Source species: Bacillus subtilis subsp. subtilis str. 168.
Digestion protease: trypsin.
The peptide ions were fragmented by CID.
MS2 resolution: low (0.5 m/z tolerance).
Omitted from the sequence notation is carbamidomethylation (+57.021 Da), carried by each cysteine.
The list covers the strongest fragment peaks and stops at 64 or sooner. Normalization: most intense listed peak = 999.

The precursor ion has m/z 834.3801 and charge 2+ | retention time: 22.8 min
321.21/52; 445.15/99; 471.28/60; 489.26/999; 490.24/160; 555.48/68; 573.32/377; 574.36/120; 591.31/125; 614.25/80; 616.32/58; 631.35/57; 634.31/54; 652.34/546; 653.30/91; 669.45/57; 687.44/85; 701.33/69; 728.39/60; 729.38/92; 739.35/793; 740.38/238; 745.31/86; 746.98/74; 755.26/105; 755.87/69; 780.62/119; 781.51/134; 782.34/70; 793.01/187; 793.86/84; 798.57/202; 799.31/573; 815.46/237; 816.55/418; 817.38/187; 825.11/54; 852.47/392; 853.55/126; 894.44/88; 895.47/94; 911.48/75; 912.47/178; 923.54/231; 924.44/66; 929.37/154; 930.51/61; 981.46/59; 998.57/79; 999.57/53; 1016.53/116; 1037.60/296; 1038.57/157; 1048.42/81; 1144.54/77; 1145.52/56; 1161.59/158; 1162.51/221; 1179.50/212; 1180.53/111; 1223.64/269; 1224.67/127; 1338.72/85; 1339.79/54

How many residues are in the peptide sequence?
A total of 17 residues.

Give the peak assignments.
489.26: y5
739.35: y7
799.31: b9-NH3 or y16(2+)
652.34: y6
852.47: y8
1037.60: y10
1223.64: y12
740.38: y7 M+1
923.54: y9
1162.51: b12-NH3
1179.50: b12
912.47: b10-NH3
490.24: y5 M+1
1161.59: b12-H2O
1038.57: y10 M+1
929.37: b10
1224.67: y12 M+1
853.55: y8 M+1
1016.53: b11
1180.53: b12 M+1
445.15: b5
653.30: y6 M+1
745.31: b8
1338.72: y13
614.25: b7-NH3
998.57: b11-H2O
911.48: b10-H2O
924.44: y9 M+1
930.51: b10 M+1
728.39: b8-NH3
471.28: y5-H2O
631.35: b7
634.31: y6-H2O
1339.79: y13 M+1
999.57: b11-H2O M+1
321.21: y3

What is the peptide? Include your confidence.
ASGNDGENALSYPASSK
Chance of being right: 0.99

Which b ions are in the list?
b5, b7, b8, b10, b11 and b12.

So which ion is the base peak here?
What appears at m/z 489.26 is y5, namely the last 5 residues (PASSK), charge 1+.

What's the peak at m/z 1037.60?
m/z: 1037.60 | Ion: y10 | Description: the last 10 residues (NALSYPASSK), charge 1+